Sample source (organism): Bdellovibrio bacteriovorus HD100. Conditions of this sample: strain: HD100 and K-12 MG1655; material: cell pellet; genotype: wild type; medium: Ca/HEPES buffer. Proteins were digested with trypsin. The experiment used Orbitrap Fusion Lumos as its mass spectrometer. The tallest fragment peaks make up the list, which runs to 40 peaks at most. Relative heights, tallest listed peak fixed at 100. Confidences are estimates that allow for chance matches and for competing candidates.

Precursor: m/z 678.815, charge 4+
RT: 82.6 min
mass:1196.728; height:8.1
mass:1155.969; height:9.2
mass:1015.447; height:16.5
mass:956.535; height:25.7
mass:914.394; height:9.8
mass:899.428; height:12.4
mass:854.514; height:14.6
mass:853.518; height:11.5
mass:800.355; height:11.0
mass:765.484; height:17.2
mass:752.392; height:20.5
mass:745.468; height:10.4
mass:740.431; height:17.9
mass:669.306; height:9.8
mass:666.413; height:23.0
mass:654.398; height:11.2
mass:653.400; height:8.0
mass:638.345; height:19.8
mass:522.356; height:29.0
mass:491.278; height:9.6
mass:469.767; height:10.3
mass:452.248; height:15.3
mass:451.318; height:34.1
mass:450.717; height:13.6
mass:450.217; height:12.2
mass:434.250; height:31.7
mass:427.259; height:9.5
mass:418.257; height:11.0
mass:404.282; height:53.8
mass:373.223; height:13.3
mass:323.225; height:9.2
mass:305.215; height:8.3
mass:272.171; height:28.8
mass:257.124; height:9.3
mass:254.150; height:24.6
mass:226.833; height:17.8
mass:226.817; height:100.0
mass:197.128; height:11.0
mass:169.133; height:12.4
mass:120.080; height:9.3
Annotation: 120.080 immonium F; 272.171 y(2); 305.215 cleaved tag; 434.250 b(1); 491.278 b(2); 638.345 b(3); 669.306 y(5); 752.392 b(4); 800.355 y(6); 899.428 b(5); 914.394 y(7); 1015.447 y(8)
Sequence: [TMTpro]-EGFNM[Oxidation]ILDDGGDLTNMMHEPR (confidence 99%)
Modified residues: a TMTpro tag on the N-terminus and oxidation on M5
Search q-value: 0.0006
Species: Bdellovibrio bacteriovorus
Residues the ladder does not order: I6-L13, M17-E19, P20-R21